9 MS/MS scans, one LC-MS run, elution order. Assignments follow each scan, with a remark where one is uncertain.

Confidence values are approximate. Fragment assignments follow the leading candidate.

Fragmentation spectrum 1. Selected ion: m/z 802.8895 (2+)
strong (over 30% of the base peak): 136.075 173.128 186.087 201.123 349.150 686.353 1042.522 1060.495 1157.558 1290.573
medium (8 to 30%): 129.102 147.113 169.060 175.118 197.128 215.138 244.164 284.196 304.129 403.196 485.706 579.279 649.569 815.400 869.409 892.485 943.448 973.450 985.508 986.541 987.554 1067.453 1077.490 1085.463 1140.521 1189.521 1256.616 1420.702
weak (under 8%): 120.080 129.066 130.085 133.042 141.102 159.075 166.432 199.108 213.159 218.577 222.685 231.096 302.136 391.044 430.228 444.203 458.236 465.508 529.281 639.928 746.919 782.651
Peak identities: 175.118 = y1 +R | 686.353 = y6 | 815.400 = y7 +E | 985.508 = y9 +GI | 1042.522 = y10 +G | 1157.558 = y11 +N[+0.9840] | 579.279 = y11++ | 1256.616 = y12 +V | 186.087 = b2 +GQ | 349.150 = b3 +Y | 1140.521 = y11-NH3 | 169.060 = b2-NH3 | 173.128 = int VT-CO | 201.123 = int VT | 136.075 = imm Y
Rank 1: GQYVN[+0.9840]GGIEHSVTSR (90%)
Bond coverage: 8 of 14

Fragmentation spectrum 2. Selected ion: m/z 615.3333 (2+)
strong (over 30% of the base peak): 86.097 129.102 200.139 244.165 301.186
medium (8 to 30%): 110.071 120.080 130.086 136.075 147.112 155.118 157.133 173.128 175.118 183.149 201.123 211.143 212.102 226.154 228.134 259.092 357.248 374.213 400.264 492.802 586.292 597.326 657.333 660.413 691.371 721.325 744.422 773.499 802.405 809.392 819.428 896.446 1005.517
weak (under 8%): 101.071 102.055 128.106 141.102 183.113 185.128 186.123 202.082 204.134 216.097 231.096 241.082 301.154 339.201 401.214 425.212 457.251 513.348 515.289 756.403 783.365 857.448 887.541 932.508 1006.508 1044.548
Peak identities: 147.112 = y1 +K | 244.165 = y2 +P | 400.264 = y3 +R | 513.348 = y4 +I | 660.413 = y5 +F | 773.499 = y6 +L | 887.541 = y7 +N | 492.802 = y8++ +P | 129.102 = y1-H2O | 130.086 = y1-NH3 | 226.154 = y2-H2O | 102.055 = a1 | 86.097 = imm L/I | 120.080 = imm F
Rank 1: EDPNLFIRPK picked at isotope +1 (90%)
Bond coverage: 8 of 9

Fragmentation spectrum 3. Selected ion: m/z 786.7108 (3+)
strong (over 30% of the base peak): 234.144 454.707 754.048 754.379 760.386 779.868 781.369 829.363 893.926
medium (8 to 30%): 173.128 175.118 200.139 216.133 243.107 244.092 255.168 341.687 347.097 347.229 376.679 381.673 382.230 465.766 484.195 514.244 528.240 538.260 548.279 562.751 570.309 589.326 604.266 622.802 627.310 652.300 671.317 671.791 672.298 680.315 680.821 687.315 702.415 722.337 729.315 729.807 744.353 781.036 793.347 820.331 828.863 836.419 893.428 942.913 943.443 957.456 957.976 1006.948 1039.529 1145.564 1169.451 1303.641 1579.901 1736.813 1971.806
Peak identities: 234.144 = y2 +SK | 347.229 = y3 +I | 589.326 = y5 +NQ | 702.415 = y6 +L | 1145.564 = y10 | 1303.641 = y12 +SA | 652.300 = b5 | 454.707 = b7++ +QQ | 528.240 = b8++ +F | 671.791 = b11++ +SAE | 729.315 = b12++ +D | 793.347 = b13++ +Q | 828.863 = b14++ +A | 216.133 = y2-H2O | 781.369 = y14-NH3++ | 382.230 = b3-H3PO4 | 341.687 = b6-H3PO4++ | 381.673 = b6-H2O++ | 562.751 = b9-H2O++ | 622.802 = b11-H3PO4++ | 680.315 = b12-H3PO4++ | 744.353 = b13-H3PO4++ | 779.868 = b14-H3PO4++ | 820.331 = b14-NH3++ | 836.419 = b15-H3PO4++ | 893.428 = b16-H3PO4++ | 957.456 = b17-H3PO4++ | 754.048 = parent-H3PO4+++ | 781.036 = parent-NH3+++ | 243.107 = int NQ | 244.092 = int DQ | 672.298 = b11++ 13C | 680.821 = b12-H3PO4++ 13C | 754.379 = parent-H3PO4+++ 13C
Rank 1: RRS[+79.9663]ATQQFSAEDQALNQISK (90%) or RRSAT[+79.9663]QQFSAEDQALNQISK (5%)
Too few site-determining ions to place the modification firmly.
Bond coverage: 11 of 19

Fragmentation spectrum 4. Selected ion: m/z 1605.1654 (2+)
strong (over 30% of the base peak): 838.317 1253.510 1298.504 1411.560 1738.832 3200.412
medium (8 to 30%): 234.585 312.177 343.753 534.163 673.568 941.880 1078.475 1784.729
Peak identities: 838.317 = y7 | 1298.504 = y11 | 1411.560 = y12 +I | 1784.729 = y15-NH3 | 1078.475 = y19-H2O++
Rank 1: TQEETC[+57.0215]GQTTDGVNYIIC[+57.0215]SNVGEC[+57.0215]QC[+57.0215]GK picked at isotope +1 (45%) or TQEETC[+57.0215]GQTTDGVN[+0.9840]YIIC[+57.0215]SNVGEC[+57.0215]QC[+57.0215]GK (10%)
The extra dalton could be deamidation or an isotope peak.

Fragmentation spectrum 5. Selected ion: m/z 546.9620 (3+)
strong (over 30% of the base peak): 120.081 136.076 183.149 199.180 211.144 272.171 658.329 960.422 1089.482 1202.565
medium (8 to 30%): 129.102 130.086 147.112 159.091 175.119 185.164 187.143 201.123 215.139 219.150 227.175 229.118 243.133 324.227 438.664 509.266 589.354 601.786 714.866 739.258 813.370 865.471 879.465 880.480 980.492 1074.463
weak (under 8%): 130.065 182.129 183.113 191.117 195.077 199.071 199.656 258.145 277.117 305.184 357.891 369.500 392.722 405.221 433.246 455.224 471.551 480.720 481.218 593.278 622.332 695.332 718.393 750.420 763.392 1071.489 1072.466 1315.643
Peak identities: 147.112 = y1 +K | 433.246 = y4 +SAQ | 813.370 = y7 +TQE[+21.9819] | 480.720 = y8++ +F | 1089.482 = y9 +E | 1202.565 = y10 +I | 601.786 = y10++ | 1315.643 = y11 +I | 658.329 = y11++ | 714.866 = y12++ +L | 763.392 = y13++ +P | 509.266 = y13+++ | 211.144 = b2 +LP | 324.227 = b3 +L | 129.102 = y1-H2O | 130.086 = y1-NH3 | 258.145 = y2-NH3 | 1072.466 = y9-NH3 | 593.278 = y10-NH3++ | 183.149 = a2 | 199.180 = int LI-CO | 215.139 = int IE-CO | 227.175 = int LI | 243.133 = int IE | 277.117 = int EF | 120.081 = imm F
Rank 1: LPLIIEFTQESAQK, carrying a sodium ion in place of a proton (+21.982 Da) at an undetermined site (90%)

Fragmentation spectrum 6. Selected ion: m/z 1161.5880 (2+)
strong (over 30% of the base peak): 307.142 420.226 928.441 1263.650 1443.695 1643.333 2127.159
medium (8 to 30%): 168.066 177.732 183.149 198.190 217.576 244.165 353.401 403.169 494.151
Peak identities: 307.142 = y2 +C[+57.0215]K | 420.226 = y3 +L | 928.441 = b8 | 1443.695 = b13 | 1263.650 = y11-NH3
Rank 1: ERIETSPDISDLSPTFILC[+57.0215]K picked at isotope +1 (60%)

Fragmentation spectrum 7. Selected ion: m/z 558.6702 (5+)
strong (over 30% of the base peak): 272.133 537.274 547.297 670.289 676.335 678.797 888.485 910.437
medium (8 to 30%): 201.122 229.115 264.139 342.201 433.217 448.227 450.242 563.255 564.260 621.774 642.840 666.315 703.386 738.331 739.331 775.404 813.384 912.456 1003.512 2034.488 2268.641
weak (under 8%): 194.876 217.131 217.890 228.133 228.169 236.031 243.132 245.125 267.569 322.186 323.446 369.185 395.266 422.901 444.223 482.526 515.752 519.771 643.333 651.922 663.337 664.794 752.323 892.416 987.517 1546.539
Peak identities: 322.186 = y2 +FR | 450.242 = y3 +Q | 537.274 = y4 +S | 666.315 = y5 +E | 813.384 = y6 +F | 910.437 = y7 +P | 519.771 = y8++ +K | 642.840 = y10++ +FV | 272.133 = b2 +RD | 369.185 = b3 +P | 670.289 = b5 +WD | 564.260 = b9++ | 621.774 = b10++ +D | 678.797 = b11++ +N | 752.323 = b12++ +F | 433.217 = y3-NH3 | 892.416 = y7-H2O | 217.131 = int PF-CO | 228.169 = int VK | 245.125 = int PF
Rank 1: RDPWDSVRN[+0.9840]DNFFVKPFESQFR picked at isotope +2 (90%)
Bond coverage: 14 of 21

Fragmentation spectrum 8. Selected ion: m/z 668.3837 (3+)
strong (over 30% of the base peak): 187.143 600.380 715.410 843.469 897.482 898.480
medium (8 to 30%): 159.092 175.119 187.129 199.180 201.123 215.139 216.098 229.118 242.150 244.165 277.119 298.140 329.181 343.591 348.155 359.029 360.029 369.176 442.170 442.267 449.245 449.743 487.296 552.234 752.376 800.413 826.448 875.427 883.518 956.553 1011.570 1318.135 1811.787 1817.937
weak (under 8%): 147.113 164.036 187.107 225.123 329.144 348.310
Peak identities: 175.119 = y1 +R | 487.296 = y4 +LQA | 600.380 = y5 +I | 715.410 = y6 +D | 843.469 = y7 +Q | 956.553 = y8 +L | 442.267 = b4 | 883.518 = b8 | 826.448 = y7-NH3 | 199.180 = a2 | 329.181 = int ISQ
Rank 1: LISQISQLYLQDILQAR picked at isotope +1 (98%)
Bond coverage: 8 of 16

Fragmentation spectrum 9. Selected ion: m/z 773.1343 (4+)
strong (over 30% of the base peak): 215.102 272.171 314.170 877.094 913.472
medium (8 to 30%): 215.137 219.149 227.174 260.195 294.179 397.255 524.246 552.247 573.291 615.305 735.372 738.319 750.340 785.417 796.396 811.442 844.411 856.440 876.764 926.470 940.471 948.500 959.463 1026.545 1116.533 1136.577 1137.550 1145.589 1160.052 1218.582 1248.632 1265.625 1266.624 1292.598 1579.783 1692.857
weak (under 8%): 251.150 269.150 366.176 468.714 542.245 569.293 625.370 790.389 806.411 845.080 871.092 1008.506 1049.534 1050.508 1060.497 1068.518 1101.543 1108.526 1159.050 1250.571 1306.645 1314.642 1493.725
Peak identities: 260.195 = y2 +IK | 397.255 = y3 +H | 625.370 = y5 +LD | 811.442 = y6 +W | 948.500 = y7 +H | 1049.534 = y8 +T | 1136.577 = y9 +S | 1265.625 = y10 +E | 1579.783 = y13 +SNI | 790.389 = y13++ | 1692.857 = y14 +L | 1008.506 = y16++ +HW | 1101.543 = y18++ +DA | 1159.050 = y19++ +D | 844.411 = y21+++ +TI | 1314.642 = y22++ +P | 876.764 = y22+++ | 215.102 = b2 +DV | 314.170 = b3 +V | 366.176 = int LDH | 542.245 = int PTIDD | 877.094 = y22+++ 13C | 1266.624 = y10 13C
Rank 1: DVVFPTIDDAHWLSNIESTHWLDHIK picked at isotope +1 (99%)
Bond coverage: 17 of 25

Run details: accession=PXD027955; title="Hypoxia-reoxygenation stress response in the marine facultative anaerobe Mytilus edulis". The sample was prepared from Mytilus edulis. Recorded for this sample: material: digestive gland mitochondria; extract: phosphoprotein enrichment; treatment: hypoxia-reoxygenation (10 min anoxia, 15 min reoxygenation). Protein digestion was performed with trypsin. MS/MS acquired on Q Exactive.